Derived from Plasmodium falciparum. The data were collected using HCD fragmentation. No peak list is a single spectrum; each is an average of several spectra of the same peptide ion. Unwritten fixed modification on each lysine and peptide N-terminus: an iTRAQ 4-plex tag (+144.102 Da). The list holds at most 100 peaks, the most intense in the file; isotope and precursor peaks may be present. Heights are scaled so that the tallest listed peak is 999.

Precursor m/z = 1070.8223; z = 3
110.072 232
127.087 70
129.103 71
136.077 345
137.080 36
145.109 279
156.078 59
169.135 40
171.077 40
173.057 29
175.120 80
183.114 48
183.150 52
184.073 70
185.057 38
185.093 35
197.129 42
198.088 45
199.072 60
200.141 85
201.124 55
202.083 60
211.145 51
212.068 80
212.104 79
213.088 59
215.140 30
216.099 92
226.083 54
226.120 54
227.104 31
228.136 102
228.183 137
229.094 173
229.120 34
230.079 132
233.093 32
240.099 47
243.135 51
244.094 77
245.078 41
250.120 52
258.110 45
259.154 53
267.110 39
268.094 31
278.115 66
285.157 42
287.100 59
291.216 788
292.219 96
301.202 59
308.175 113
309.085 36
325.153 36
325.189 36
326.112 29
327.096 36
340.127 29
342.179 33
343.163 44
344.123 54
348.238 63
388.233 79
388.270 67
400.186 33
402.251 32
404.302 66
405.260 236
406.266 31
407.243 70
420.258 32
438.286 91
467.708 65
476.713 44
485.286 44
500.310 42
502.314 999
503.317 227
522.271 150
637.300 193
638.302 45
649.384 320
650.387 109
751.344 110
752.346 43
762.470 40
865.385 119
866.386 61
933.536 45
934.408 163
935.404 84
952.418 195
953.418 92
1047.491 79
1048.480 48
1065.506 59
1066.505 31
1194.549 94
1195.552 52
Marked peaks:
y1 +K: 291.216
y2 +N: 405.260
y3 +P: 502.314
y4 +F: 649.384
y5 +I: 762.470
y7 +GN: 933.536
b1 +Y: 308.175
b2 +V: 407.243
b3 +D: 522.271
b4 +D: 637.300
b5 +N: 751.344
b6 +N: 865.385
b7 +S: 952.418
b8 +I: 1065.506
b9 +E: 1194.549
y2-NH3: 388.233
y3-NH3: 485.286
b7-H2O: 934.408
b8-H2O: 1047.491
b8-NH3: 1048.480
int DG: 173.057
int SI-H2O: 183.114
int NS-H2O: 184.073
int TN-H2O: 198.088
int NI-CO: 200.141
int SI: 201.124
int NS: 202.083
int PN: 212.104
int IE-CO: 215.140
int TN: 216.099
int NI: 228.136
int NN: 229.094
int DN: 230.079
int IE: 243.135
int NY-CO: 250.120
int NY: 278.115
int GNI: 285.157
int DGN: 287.100
int DNN: 344.123
int DGNI: 400.186
Y immonium: 136.077
whole tag: 145.109
Y immonium isotope: 137.080
y1 isotope: 292.219
y2 isotope: 406.266
y3 isotope: 503.317
b4 isotope: 638.302
y4 isotope: 650.387
b5 isotope: 752.346
b6 isotope: 866.386
b7-H2O isotope: 935.404
b7 isotope: 953.418
b8 isotope: 1066.505
b9 isotope: 1195.552
Assignment: YVDDNNSIESSTNYNNGMDGNIFPNK
Posterior probability: 99%
Formula: C130[13C]6H204N36[15N]2O50S | Matched intensity: 73% | Bonds covered: 15 of 25 | Stretches of unproven order: S10-D19, G20-N21